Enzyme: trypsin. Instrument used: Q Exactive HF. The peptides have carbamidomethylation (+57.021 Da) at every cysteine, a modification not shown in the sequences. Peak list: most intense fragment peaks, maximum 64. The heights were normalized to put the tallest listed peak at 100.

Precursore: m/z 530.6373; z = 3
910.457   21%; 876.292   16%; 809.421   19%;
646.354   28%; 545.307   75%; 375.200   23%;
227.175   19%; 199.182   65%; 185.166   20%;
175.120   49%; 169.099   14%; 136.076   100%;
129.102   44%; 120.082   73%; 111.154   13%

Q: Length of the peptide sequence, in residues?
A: 15 amino acid residues.

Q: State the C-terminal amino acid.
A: R, arginine.

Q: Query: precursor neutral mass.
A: 1588.890 Da, from (m/z − 1.00728) × 3.

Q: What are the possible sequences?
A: LLALTPATYTGIAER
Assignment confidence: almost certain

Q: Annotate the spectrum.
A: y1 at 175.120; y3 at 375.200; y5 at 545.307; y6 at 646.354; y7 at 809.421; y8 at 910.457; b2 at 227.175; a2 at 199.182; int(PA) at 169.099; Y immonium at 136.076

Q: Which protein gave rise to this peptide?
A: Adenylosuccinate lyase (purB, A0ACD4BAY7, Microbacterium maritypicum), residues 443 to 457 (not unique: other genes encoding it, 1).

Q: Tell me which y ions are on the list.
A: y1, y3, y5, y6, y7 and y8.